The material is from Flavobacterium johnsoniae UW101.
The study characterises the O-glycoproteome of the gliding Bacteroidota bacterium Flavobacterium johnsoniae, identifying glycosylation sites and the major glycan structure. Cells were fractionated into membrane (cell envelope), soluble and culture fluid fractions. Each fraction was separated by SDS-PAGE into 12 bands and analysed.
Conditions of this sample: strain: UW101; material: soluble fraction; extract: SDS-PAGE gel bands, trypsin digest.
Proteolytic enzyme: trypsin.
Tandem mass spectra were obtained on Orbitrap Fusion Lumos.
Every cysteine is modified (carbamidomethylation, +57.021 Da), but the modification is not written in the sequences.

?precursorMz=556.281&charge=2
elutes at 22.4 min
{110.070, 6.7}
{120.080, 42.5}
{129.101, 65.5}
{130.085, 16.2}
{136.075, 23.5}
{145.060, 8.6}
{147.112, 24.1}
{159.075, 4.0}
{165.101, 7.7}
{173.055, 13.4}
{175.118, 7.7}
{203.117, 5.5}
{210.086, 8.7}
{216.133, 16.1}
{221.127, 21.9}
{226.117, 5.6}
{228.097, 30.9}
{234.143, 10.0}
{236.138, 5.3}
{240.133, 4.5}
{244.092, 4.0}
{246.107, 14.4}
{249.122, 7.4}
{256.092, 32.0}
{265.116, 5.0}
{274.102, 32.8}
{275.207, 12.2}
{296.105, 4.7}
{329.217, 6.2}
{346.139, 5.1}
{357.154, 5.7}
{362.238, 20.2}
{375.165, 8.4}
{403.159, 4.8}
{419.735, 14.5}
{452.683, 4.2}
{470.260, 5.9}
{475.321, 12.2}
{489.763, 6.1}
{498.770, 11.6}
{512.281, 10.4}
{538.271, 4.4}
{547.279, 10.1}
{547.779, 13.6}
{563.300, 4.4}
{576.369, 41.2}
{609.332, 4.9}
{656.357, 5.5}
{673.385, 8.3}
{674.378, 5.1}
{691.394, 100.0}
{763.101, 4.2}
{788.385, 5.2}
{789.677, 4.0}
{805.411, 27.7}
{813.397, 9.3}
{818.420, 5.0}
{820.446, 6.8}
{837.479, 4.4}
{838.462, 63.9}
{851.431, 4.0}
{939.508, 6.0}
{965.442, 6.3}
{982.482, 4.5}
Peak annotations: 147.112 [y(1)]; 275.207 [y(2)]; 362.238 [y(3)]; 475.321 [y(4)]; 576.369 [y(5)]; 691.394 [y(6)]; 838.462 [y(7)]; 419.735 [y(7)++]; 939.508 [y(8)]; 470.260 [y(8)++]; 498.770 [y(9)++]; 173.055 [b(2)]; 274.102 [b(3)]; 129.101 [y(1)-H2O]; 130.085 [y(1)-NH3]; 673.385 [y(6)-H2O]; 820.446 [y(7)-H2O]; 489.763 [y(9)-H2O++]; 256.092 [b(3)-H2O]; 403.159 [b(4)-H2O]; 145.060 [a(2)]; 246.107 [a(3)]; 547.279 [prec-H2O++]; 159.075 [GT internal]; 216.133 [SK internal]; 221.127 [TF-CO internal]; 249.122 [TF internal]; 329.217 [LSK internal]; 120.080 [imm F]; 547.779 [prec-H2O++ 13C]
What it could be:
1) DGTFN(deam)TLSKK | secure
Molecular formula: C48H78N12O18 | Explained intensity: 71% | Bond coverage: 9 of 9 | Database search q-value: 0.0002 | Species: Flavobacterium johnsoniae | Measured neutral mass: 1110.547 Da | Residues the ladder does not order: none